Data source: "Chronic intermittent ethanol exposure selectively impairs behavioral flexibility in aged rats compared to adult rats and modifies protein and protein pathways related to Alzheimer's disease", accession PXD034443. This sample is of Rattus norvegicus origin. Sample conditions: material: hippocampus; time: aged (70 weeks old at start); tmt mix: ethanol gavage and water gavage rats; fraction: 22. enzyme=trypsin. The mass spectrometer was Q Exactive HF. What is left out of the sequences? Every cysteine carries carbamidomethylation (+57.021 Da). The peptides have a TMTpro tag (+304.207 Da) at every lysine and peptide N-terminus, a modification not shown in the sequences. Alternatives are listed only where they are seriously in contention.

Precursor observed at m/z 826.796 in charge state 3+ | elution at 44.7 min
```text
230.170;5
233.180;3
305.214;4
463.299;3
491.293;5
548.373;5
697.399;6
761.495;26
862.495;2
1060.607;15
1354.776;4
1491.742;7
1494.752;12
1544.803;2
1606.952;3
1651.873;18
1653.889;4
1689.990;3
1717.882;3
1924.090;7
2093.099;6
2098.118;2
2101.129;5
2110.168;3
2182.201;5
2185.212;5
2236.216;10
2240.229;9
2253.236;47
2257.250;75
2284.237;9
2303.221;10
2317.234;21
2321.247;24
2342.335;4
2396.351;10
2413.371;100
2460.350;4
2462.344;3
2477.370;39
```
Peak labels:
548.373: y2 +PK
761.495: y4 +GR
1060.607: y7 +PSD
1606.952: y9 +NK
491.293: b1 +W
1717.882: b9
1689.990: y10-CH4SO
1924.090: y12-CH4SO
1354.776: b6-CH4SO
1653.889: b9-CH4SO
463.299: a1
697.399: a3
305.214: intact tag
Best candidate: WSFM(ox)NKPSDGRPK
Posterior probability: 90%
Runners-up: nothing close
Modified residues: oxidation on M4 | Matched intensity: 16% | Backbone bonds with an ion: 5 of 12 | Protein's organism: Rattus norvegicus | Measured neutral mass: 2477.366 Da | Order not fixed by the main ion series: S2-M4, N5-K6, P7-D9, G10-R11, P12-K13